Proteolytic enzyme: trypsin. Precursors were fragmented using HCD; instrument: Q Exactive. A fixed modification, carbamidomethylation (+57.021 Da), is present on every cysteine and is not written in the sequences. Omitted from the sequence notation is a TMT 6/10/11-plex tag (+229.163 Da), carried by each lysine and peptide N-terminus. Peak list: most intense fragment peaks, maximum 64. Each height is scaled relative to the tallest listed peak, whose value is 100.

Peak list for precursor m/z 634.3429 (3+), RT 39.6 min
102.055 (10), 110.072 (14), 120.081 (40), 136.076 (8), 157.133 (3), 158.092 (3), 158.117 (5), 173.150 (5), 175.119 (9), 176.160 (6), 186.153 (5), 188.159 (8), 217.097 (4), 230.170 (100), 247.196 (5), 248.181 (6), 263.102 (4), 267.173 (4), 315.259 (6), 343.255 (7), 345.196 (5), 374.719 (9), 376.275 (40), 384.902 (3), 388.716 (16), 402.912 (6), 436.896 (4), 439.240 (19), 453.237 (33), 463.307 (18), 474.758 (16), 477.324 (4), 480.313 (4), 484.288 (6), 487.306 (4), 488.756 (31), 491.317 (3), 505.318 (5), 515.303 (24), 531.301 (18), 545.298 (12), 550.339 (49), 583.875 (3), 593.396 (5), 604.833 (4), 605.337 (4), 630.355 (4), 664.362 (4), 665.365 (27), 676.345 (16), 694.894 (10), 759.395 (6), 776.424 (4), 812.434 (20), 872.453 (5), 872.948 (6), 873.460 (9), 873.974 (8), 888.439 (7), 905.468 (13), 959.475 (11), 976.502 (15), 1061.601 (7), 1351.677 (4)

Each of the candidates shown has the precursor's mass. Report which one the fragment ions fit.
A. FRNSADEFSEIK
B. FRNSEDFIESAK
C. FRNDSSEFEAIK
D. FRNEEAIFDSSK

D. b and y ions with a match: 2 for A, 2 for B, 2 for C and 15 for D.

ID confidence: 99%
Marked peaks: 230.170 intact tag, 550.339 y3, 120.081 F immonium, 376.275 y1, 453.237 b5^2, 488.756 b6^2, 665.365 y4, 812.434 y5, 463.307 y2, 676.345 b9^2, 388.716 b4^2, 976.502 b6, 905.468 b5, 545.298 b7^2, 959.475 b6-NH3, 102.055 E immonium, 888.439 b5-NH3, 759.395 b4-NH3, 776.424 b4, 267.173 b2^2, 1351.677 b9, 263.102 internal FD, 630.355 b3-NH3